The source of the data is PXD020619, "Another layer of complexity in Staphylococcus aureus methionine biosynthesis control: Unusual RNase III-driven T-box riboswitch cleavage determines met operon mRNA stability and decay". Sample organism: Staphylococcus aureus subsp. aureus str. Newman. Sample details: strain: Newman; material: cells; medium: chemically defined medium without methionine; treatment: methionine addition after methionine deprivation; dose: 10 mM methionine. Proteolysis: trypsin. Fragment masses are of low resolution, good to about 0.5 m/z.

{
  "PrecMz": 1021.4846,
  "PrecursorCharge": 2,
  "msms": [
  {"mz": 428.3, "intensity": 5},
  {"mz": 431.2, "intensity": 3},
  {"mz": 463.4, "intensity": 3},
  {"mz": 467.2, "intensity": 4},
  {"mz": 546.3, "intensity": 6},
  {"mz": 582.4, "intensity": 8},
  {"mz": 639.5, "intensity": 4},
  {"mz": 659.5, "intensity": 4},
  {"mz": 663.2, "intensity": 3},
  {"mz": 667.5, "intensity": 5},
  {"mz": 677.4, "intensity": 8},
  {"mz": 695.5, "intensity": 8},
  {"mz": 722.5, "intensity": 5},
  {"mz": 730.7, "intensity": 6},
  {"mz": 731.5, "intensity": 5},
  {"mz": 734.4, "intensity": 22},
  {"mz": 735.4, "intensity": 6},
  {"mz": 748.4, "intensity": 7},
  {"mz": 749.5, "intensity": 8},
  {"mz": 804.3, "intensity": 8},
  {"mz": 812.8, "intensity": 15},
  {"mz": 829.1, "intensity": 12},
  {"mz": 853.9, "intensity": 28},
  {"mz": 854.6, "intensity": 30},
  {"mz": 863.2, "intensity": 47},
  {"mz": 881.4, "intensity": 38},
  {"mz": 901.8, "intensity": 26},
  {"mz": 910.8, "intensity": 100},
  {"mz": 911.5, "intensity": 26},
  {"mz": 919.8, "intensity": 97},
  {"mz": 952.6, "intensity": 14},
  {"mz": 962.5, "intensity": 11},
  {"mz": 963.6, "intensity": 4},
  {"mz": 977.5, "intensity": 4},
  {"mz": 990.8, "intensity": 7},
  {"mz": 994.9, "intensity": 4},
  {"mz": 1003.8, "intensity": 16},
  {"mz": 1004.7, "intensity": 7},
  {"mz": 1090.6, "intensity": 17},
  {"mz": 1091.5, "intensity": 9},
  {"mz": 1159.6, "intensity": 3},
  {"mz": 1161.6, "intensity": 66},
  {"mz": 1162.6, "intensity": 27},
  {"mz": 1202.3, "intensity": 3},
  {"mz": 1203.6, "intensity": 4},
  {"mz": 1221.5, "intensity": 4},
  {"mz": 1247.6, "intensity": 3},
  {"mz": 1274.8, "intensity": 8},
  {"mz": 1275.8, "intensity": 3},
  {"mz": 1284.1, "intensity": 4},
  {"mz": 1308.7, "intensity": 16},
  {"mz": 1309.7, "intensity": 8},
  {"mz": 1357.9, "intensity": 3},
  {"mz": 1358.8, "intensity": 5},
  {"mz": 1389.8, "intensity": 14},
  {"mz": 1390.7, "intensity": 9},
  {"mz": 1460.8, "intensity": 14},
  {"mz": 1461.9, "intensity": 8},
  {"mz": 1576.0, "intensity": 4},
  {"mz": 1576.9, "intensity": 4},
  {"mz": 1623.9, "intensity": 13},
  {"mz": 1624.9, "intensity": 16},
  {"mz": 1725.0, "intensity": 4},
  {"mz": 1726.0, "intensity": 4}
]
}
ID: ANSGHPGLPMGAAPMAYTLW 0.98
PTMs: none
Calculated mass: 2040.9550 Da
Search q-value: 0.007
Taxon: Staphylococcus aureus
Precursor neutral mass: 2040.955 Da
Peptide ends: one end was not made by the enzyme
Order taken from the database: A1-H5, P6-L8, P9-M10, G11-A12, P14-M15
Explained peaks:
- b5, 467.2
- b6-H2O, 546.3
- y4, 582.4
- b8, 734.4
- b8 isotope, 735.4
- b18 2+, 863.2
- y7, 881.4
- b19 2+, 919.8
- y8, 952.6
- b10, 962.5
- b10 isotope, 963.6
- b12, 1090.6
- b12 isotope, 1091.5
- b13, 1161.6
- b13 isotope, 1162.6
- y12, 1308.7
- y12 isotope, 1309.7
- b15, 1389.8
- b15 isotope, 1390.7
- b16, 1460.8
- b16 isotope, 1461.9
- y15, 1576.0
- y15 isotope, 1576.9
- b17, 1623.9
- b17 isotope, 1624.9